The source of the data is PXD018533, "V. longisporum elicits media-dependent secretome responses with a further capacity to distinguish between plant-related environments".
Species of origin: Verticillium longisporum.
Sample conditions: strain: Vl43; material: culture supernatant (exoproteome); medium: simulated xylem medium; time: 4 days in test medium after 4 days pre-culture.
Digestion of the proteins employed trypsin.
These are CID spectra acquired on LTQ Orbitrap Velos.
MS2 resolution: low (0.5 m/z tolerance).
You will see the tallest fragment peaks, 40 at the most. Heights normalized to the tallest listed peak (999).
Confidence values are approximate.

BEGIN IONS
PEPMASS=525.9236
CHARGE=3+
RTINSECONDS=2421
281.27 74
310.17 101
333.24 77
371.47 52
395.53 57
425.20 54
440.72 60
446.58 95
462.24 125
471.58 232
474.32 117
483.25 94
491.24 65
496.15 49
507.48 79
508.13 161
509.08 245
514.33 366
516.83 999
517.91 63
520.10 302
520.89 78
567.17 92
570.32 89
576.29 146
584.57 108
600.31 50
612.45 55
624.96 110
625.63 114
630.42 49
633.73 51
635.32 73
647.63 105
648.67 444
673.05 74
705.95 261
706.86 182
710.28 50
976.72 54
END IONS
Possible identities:
* LPTIWGTC[Carbamidomethyl]ANEGTR 0.90
Modified residues: carbamidomethylation on C8 | Molecular formula: C67H106N20O22S | Calculated mass: 1574.7511 Da | Mass error: -1.4 ppm | Matched intensity: 16% | Bonds covered: 4 of 13 | Neutral mass: 1574.749 Da | Order not shown by the fragments: L1-I4, G6-N10, G12-R14
Interpreted peaks:
333.24: y3
425.20: b4
462.24: y4
474.32: y9-H2O++
483.25: y9++
520.10: precursor-H2O+++
576.29: y5 or y10++